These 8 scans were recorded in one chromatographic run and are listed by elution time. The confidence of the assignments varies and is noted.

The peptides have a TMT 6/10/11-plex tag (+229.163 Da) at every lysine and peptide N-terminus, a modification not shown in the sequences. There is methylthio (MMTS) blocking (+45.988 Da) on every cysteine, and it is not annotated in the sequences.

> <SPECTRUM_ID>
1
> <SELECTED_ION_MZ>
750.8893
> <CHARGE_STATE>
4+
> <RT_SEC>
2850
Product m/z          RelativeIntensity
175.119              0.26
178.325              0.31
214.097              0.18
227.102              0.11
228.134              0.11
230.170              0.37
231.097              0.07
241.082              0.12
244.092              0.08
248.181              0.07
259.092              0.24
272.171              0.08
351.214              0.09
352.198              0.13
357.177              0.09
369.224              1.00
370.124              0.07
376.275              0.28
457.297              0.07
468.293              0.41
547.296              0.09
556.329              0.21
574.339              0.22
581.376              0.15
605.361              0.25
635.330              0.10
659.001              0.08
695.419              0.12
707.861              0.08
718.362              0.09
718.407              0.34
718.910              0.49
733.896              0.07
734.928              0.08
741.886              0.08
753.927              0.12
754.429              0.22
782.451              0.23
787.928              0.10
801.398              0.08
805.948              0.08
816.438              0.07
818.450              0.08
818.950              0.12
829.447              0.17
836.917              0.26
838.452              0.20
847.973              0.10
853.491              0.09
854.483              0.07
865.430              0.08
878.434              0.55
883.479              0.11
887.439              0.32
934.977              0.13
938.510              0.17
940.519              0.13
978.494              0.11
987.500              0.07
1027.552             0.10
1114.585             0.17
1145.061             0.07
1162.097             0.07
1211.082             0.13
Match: AVSSPPTS(ph)PRPGSAATISSSASNIVPPR (medium, 75%); else AVSSPPT(ph)SPRPGSAATISSSASNIVPPR (very low, 15%)
Positional isomers that this scan does not fully resolve.
Fragment annotation (best match):
| m/z | ion |
|---|---|
| 175.119 | y1 |
| 272.171 | y2 |
| 369.224 | y3 |
| 468.293 | y4 |
| 581.376 | y5 |
| 695.419 | y6 |
| 782.451 | y7 |
| 853.491 | y8 |
| 940.519 | y9 |
| 1027.552 | y10 |
| 1114.585 | y11 |
| 574.339 | b4 |
| 801.398 | b14(2+) |
| 836.917 | b15(2+) |
| 887.439 | b16(2+) |
| 987.500 | b18(2+) |
| 351.214 | y3-H2O |
| 352.198 | y3-NH3 |
| 556.329 | b4-H2O |
| 938.510 | b8-H3PO4 |
| 787.928 | b15-H3PO4(2+) |
| 838.452 | b16-H3PO4(2+) |
| 878.434 | b16-H2O(2+) |
| 934.977 | b17-H2O(2+) |
| 978.494 | b18-H2O(2+) |
| 1145.061 | b22-NH3(2+) |
| 228.134 | internal NI |
| 230.170 | whole tag |

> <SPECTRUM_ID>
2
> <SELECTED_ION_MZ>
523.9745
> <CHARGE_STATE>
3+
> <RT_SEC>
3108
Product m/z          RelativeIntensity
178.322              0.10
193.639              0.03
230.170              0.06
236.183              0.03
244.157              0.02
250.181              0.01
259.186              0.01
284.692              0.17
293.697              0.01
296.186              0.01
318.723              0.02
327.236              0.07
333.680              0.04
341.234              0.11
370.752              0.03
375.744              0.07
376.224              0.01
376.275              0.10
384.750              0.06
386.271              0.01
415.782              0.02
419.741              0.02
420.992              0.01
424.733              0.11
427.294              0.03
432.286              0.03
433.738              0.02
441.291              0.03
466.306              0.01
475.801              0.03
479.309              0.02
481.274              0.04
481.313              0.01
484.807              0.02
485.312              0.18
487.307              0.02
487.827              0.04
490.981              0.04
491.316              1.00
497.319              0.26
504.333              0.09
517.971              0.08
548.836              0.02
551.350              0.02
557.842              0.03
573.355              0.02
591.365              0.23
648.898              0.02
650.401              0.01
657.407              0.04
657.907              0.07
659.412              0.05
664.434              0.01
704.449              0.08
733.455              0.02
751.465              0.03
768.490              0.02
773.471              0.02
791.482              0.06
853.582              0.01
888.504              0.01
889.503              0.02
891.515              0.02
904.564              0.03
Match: RLS(ph)LSLSQK (high, 99%)
Fragment annotation:
| m/z | ion |
|---|---|
| 376.275 | y1 |
| 504.333 | y2 |
| 591.365 | y3 |
| 296.186 | y3(2+) |
| 704.449 | y4 |
| 791.482 | y5 |
| 904.564 | y6 |
| 386.271 | b1 |
| 193.639 | b1(2+) |
| 250.181 | b2(2+) |
| 333.680 | b3(2+) |
| 433.738 | b5(2+) |
| 487.307 | y2-NH3 |
| 244.157 | y2-NH3(2+) |
| 573.355 | y3-H2O |
| 773.471 | y5-H2O |
| 284.692 | b3-H3PO4(2+) |
| 341.234 | b4-H3PO4(2+) |
| 768.490 | b5-H3PO4 |
| 384.750 | b5-H3PO4(2+) |
| 424.733 | b5-H2O(2+) |
| 441.291 | b6-H3PO4(2+) |
| 481.274 | b6-H2O(2+) |
| 484.807 | b7-H3PO4(2+) |
| 548.836 | b8-H3PO4(2+) |
| 491.316 | precursor-H3PO4(3+) |
| 517.971 | precursor-H2O(3+) |
| 230.170 | whole tag |

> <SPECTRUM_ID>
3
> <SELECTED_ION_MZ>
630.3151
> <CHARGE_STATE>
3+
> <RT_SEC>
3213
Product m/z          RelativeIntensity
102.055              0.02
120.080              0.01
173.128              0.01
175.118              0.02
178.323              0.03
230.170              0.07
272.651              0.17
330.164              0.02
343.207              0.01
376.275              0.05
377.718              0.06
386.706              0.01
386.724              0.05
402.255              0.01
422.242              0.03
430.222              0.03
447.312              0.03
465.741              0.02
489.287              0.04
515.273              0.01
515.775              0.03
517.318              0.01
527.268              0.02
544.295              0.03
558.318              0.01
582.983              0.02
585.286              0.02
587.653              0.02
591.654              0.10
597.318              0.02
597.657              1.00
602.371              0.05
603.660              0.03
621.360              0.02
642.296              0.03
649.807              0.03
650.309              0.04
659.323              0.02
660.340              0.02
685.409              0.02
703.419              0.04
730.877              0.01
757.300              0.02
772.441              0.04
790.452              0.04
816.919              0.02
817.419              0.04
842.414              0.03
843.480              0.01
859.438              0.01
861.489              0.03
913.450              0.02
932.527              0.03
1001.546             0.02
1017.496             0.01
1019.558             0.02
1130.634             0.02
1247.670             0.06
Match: TASLTSAASIDGS(ph)RSR (low, 60%); else TASLTSAASIDGSRS(ph)R (low, 40%)
Positional isomers that this scan does not fully resolve.
Fragment annotation (best match):
| m/z | ion |
|---|---|
| 175.118 | y1 |
| 757.300 | y6 |
| 402.255 | b2 |
| 489.287 | b3 |
| 602.371 | b4 |
| 703.419 | b5 |
| 790.452 | b6 |
| 861.489 | b7 |
| 932.527 | b8 |
| 1019.558 | b9 |
| 1247.670 | b11 |
| 544.295 | y5-H3PO4 |
| 272.651 | y5-H3PO4(2+) |
| 659.323 | y6-H3PO4 |
| 330.164 | y6-H3PO4(2+) |
| 386.706 | y7-H3PO4(2+) |
| 859.438 | y8-H3PO4 |
| 430.222 | y8-H3PO4(2+) |
| 465.741 | y9-H3PO4(2+) |
| 730.877 | y15-H3PO4(2+) |
| 685.409 | b5-H2O |
| 772.441 | b6-H2O |
| 843.480 | b7-H2O |
| 1001.546 | b9-H2O |
| 597.657 | precursor-H3PO4(3+) |
| 230.170 | whole tag |

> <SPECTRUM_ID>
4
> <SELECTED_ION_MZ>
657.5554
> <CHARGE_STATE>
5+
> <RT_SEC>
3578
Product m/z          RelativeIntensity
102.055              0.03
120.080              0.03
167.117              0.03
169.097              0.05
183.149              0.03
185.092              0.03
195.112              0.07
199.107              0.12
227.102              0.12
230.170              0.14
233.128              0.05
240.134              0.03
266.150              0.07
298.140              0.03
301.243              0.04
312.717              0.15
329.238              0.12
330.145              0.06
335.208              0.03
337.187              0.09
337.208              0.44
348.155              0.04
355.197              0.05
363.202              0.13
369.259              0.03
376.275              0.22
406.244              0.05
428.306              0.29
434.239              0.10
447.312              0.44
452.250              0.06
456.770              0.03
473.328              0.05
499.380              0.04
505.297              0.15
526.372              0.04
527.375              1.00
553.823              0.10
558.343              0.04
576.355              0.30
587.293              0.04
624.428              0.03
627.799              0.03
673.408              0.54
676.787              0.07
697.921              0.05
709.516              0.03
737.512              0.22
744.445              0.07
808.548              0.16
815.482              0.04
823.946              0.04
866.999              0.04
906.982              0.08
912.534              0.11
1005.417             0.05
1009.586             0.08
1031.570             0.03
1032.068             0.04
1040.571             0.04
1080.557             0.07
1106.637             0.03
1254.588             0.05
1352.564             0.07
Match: VVVPIAPTYRS(ph)PGPSPYSPPPAAPEAK (fairly high, 85%); else VVVPIAPT(ph)YRSPGPSPYSPPPAAPEAK (very low, 15%)
Positional isomers that this scan does not fully resolve.
Fragment annotation (best match):
| m/z | ion |
|---|---|
| 376.275 | y1 |
| 447.312 | y2 |
| 576.355 | y3 |
| 673.408 | y4 |
| 337.208 | y4(2+) |
| 744.445 | y5 |
| 815.482 | y6 |
| 912.534 | y7 |
| 456.770 | y7(2+) |
| 1009.586 | y8 |
| 505.297 | y8(2+) |
| 1106.637 | y9 |
| 553.823 | y9(2+) |
| 329.238 | b1 |
| 428.306 | b2 |
| 527.375 | b3 |
| 624.428 | b4 |
| 737.512 | b5 |
| 808.548 | b6 |
| 823.946 | b13(2+) |
| 558.343 | y3-H2O |
| 697.921 | b11-H3PO4(2+) |
| 866.999 | b15-H3PO4(2+) |
| 906.982 | b15-H2O(2+) |
| 1040.571 | b18-H3PO4(2+) |
| 1080.557 | b18-H2O(2+) |
| 301.243 | a1 |
| 499.380 | a3 |
| 709.516 | a5 |
| 167.117 | internal PP-CO |
| 169.097 | internal AP |
| 185.092 | internal PS |
| 195.112 | internal PP |
| 199.107 | internal PT |
| 227.102 | internal PE |
| 240.134 | internal PAA |
| 266.150 | internal PPA |
| 298.140 | internal APE |
| 330.145 | internal SPY-H2O |
| 337.187 | internal PPAA |
| 348.155 | internal SPY |
| 363.202 | internal PPPA |
| 434.239 | internal PPPAA |
| 102.055 | immonium E |
| 230.170 | whole tag |

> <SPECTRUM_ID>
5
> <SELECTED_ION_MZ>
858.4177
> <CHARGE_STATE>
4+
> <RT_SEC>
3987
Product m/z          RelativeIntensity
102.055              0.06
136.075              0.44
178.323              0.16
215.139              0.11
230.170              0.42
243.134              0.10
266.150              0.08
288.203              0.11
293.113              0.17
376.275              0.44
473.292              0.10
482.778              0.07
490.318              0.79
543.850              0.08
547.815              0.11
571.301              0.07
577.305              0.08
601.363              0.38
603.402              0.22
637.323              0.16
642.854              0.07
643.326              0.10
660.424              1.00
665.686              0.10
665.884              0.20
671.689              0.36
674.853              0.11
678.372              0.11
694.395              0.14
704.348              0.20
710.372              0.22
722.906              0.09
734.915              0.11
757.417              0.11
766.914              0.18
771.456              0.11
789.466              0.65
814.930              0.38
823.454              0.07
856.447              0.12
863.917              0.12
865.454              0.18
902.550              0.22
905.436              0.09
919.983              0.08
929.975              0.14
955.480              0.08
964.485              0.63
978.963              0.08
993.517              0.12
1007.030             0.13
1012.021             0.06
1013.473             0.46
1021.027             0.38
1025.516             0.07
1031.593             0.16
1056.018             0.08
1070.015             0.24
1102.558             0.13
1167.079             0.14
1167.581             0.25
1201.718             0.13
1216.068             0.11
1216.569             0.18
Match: EGKLSLDEGGS(ph)DTES(ph)LYEIEGLNK (fairly high, 90%); else EGKLSLDEGGS(ph)DTESLY(ph)EIEGLNK (very low, 5%)
Positional isomers that this scan does not fully resolve.
Fragment annotation (best match):
| m/z | ion |
|---|---|
| 376.275 | y1 |
| 490.318 | y2 |
| 603.402 | y3 |
| 660.424 | y4 |
| 789.466 | y5 |
| 902.550 | y6 |
| 1031.593 | y7 |
| 543.850 | b6(2+) |
| 1201.718 | b7 |
| 601.363 | b7(2+) |
| 665.884 | b8(2+) |
| 694.395 | b9(2+) |
| 722.906 | b10(2+) |
| 863.917 | b12(2+) |
| 978.963 | b14(2+) |
| 473.292 | y2-NH3 |
| 771.456 | y5-H2O |
| 757.417 | b11-H3PO4(2+) |
| 814.930 | b12-H3PO4(2+) |
| 865.454 | b13-H3PO4(2+) |
| 905.436 | b13-H2O(2+) |
| 929.975 | b14-H3PO4(2+) |
| 1013.473 | b15-H3PO4(2+) |
| 1070.015 | b16-H3PO4(2+) |
| 1216.068 | b18-H3PO4(2+) |
| 215.139 | internal EI-CO |
| 243.134 | internal EI |
| 293.113 | internal YE |
| 102.055 | immonium E |
| 136.075 | immonium Y |
| 230.170 | whole tag |
| 1216.569 | b18-H3PO4(2+) M+1 |

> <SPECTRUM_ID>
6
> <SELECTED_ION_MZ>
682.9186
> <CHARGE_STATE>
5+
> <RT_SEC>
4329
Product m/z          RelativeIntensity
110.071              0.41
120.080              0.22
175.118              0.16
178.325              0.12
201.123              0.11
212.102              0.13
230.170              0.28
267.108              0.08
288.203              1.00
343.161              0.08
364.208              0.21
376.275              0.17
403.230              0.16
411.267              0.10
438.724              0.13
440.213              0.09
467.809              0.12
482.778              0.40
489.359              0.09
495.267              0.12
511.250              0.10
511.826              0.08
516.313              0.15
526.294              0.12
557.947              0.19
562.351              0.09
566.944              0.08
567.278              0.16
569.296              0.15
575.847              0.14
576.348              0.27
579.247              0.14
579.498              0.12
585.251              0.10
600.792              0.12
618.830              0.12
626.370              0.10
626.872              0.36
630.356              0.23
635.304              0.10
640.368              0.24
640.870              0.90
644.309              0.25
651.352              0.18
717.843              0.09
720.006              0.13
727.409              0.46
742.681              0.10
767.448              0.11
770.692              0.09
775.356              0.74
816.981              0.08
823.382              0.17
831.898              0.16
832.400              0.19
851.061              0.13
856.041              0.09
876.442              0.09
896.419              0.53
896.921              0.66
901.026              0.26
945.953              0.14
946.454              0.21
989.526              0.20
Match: DKFDSCSFDLEVHESTGTT(ph)PNIDIR (very low, 35%); else DKFDSCSFDLEVHES(ph)TGTTPNIDIR (very low, 35%); else DKFDSCSFDLEVHEST(ph)GTTPNIDIR (very low, 20%); else DKFDSCSFDLEVHESTGT(ph)TPNIDIR (very low, 10%)
Positional isomers that this scan does not fully resolve.
Fragment annotation (best match):
| m/z | ion |
|---|---|
| 175.118 | y1 |
| 288.203 | y2 |
| 403.230 | y3 |
| 516.313 | y4 |
| 630.356 | y5 |
| 727.409 | y6 |
| 364.208 | y6(2+) |
| 482.778 | b4(2+) |
| 526.294 | b5(2+) |
| 600.792 | b6(2+) |
| 644.309 | b7(2+) |
| 717.843 | b8(2+) |
| 775.356 | b9(2+) |
| 831.898 | b10(2+) |
| 896.419 | b11(2+) |
| 945.953 | b12(2+) |
| 635.304 | b7-H2O(2+) |
| 823.382 | b10-NH3(2+) |
| 212.102 | internal PN |
| 267.108 | internal HE |
| 343.161 | internal NID |
| 440.213 | internal PNID |
| 110.071 | immonium H |
| 120.080 | immonium F |
| 230.170 | whole tag |
| 832.400 | b10(2+) M+1 |
| 896.921 | b11(2+) M+1 |
| 946.454 | b12(2+) M+1 |

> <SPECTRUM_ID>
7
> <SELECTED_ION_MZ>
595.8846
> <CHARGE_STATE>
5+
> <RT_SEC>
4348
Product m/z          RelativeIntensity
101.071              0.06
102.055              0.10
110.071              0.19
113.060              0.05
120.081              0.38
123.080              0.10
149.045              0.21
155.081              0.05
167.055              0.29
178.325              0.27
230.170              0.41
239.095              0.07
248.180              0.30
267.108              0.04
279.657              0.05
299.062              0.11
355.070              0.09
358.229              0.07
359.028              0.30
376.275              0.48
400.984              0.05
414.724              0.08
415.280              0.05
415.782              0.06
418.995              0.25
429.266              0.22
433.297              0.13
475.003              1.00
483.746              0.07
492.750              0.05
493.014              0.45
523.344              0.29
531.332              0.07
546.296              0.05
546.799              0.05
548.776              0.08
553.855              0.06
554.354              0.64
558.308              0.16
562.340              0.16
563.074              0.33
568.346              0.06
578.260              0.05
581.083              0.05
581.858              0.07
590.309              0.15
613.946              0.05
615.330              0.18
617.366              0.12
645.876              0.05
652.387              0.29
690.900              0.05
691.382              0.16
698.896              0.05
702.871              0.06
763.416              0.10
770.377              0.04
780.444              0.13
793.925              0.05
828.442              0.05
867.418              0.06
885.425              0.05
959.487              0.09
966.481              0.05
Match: AGAEGS(ph)SNVFSM(ox)FDQTQIQEFK (low, 45%); else AGAEGSS(ph)NVFSM(ox)FDQTQIQEFK (low, 45%)
Positional isomers that this scan does not fully resolve.
Fragment annotation (best match):
| m/z | ion |
|---|---|
| 376.275 | y1 |
| 523.344 | y2 |
| 652.387 | y3 |
| 780.444 | y4 |
| 358.229 | b2 |
| 429.266 | b3 |
| 558.308 | b4 |
| 615.330 | b5 |
| 763.416 | y4-NH3 |
| 885.425 | b8-H3PO4 |
| 101.071 | immonium Q |
| 102.055 | immonium E |
| 120.081 | immonium F |
| 230.170 | whole tag |

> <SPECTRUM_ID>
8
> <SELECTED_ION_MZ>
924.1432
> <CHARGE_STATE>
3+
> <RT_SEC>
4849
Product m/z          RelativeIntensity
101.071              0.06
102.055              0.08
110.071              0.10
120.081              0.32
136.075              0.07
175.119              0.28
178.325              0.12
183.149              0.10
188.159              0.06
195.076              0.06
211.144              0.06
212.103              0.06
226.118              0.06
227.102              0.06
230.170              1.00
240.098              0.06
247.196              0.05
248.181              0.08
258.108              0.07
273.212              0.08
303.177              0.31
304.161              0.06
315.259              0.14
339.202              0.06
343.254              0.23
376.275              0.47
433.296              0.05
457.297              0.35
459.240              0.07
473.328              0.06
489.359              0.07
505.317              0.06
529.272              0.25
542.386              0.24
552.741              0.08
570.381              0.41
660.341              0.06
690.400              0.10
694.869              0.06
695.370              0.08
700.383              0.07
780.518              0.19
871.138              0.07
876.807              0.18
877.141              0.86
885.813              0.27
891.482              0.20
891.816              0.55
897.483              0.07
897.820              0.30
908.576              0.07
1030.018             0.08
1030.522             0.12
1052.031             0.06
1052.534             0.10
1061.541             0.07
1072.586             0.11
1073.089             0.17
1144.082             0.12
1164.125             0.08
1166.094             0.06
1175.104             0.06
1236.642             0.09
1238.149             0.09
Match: INLPIQTFSALNFRETS(ph)PEQR (medium, 70%); else INLPIQTFS(ph)ALNFRETSPEQR (very low, 10%); else INLPIQTFSALNFRET(ph)SPEQR (very low, 10%)
Positional isomers that this scan does not fully resolve.
Fragment annotation (best match):
| m/z | ion |
|---|---|
| 175.119 | y1 |
| 303.177 | y2 |
| 529.272 | y4 |
| 343.254 | b1 |
| 457.297 | b2 |
| 570.381 | b3 |
| 780.518 | b5 |
| 908.576 | b6 |
| 1052.031 | y18-H3PO4(2+) |
| 1072.586 | b17-H3PO4(2+) |
| 315.259 | a1 |
| 542.386 | a3 |
| 891.482 | precursor-H3PO4(3+) |
| 339.202 | internal PIQ |
| 101.071 | immonium Q |
| 102.055 | immonium E |
| 120.081 | immonium F |
| 230.170 | whole tag |
| 891.816 | precursor-H3PO4(3+) M+1 |
| 1052.534 | y18-H3PO4(2+) M+1 |
| 1073.089 | b17-H3PO4(2+) M+1 |

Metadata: Sample source (organism): Mus musculus. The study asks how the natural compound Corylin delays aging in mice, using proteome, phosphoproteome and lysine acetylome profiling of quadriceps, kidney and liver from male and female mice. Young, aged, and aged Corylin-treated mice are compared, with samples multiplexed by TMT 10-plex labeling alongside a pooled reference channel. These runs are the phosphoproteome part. Conditions of this sample: strain: C57BL/6J; material: quadriceps muscle; extract: TiO2 phosphopeptide enrichment (acetyl-lysine flow-through); sex: female; mixed groups: young, aged, aged + Corylin, pooled reference. Proteins were proteolysed with trypsin. Note that the instrument was Orbitrap Fusion Lumos.